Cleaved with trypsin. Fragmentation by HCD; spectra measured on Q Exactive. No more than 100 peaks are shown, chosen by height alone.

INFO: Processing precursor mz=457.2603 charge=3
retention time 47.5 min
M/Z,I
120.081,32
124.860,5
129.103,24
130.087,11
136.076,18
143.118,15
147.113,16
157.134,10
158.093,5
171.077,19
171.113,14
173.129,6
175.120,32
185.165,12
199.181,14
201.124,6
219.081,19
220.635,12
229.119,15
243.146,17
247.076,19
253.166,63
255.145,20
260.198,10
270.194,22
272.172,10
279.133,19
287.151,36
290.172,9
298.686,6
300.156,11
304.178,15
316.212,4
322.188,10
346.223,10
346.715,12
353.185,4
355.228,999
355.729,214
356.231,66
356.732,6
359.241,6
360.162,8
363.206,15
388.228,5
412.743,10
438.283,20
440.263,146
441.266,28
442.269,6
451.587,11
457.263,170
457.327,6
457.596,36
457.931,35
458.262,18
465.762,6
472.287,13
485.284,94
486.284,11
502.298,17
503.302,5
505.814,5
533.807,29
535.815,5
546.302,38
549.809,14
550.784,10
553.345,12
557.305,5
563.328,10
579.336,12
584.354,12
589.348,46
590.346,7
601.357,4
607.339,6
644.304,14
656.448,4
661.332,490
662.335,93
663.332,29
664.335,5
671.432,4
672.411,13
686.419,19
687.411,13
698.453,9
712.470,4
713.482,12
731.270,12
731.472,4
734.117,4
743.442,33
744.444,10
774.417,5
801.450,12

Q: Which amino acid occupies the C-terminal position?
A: R, arginine.

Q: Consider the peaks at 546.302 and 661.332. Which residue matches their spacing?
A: The distance between the peaks is 115.030, which fits the residue mass of aspartate (D), 115.027.

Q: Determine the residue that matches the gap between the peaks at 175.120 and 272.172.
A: That is a gap of 97.052, so it matches proline (P) (residue mass 97.053).

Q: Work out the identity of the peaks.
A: 120.08 (imm(F)); 158.09 (y1-NH3); 175.12 (y1); 201.12 (internal DI-CO); 220.64 (y4²⁺); 229.12 (internal DI); 255.15 (y2-NH3); 270.19 (internal RL); 272.17 (y2); 287.15 (b2-NH3); 290.17 (y5-NH3²⁺); 298.69 (y5²⁺); 304.18 (b2); 346.72 (y6-NH3²⁺); 355.23 (y6²⁺); 355.73 (y6²⁺ 13C); 356.23 (y6²⁺ 13C2); 356.73 (y6²⁺ 13C3); 412.74 (y7²⁺); 438.28 (internal IRPA); 440.26 (y4); 441.27 (y4 13C); 442.27 (y4 13C2); 451.59 (precursor-NH3³⁺); 457.26 (precursor³⁺); 457.60 (precursor³⁺ 13C); 457.93 (precursor³⁺ 13C2); 458.26 (precursor³⁺ 13C3); 465.76 (b7²⁺); 533.81 (y9²⁺); 546.30 (b4); 549.81 (b9²⁺); 579.34 (y5-NH3); 644.30 (b5-NH3); 661.33 (b5); 662.34 (b5 13C); 663.33 (b5 13C2); 664.34 (b5 13C3); 774.42 (b6)

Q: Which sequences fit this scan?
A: FRLEDIRPAPR
Reliability: 99%
Also possible: n/a

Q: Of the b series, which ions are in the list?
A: b2, b4, b5, b6, b7 and b9.

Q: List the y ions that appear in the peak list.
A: y1, y2, y4, y5, y6, y7 and y9.

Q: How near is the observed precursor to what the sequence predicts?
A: Theoretical m/z 457.2615; mass error -2.6 ppm.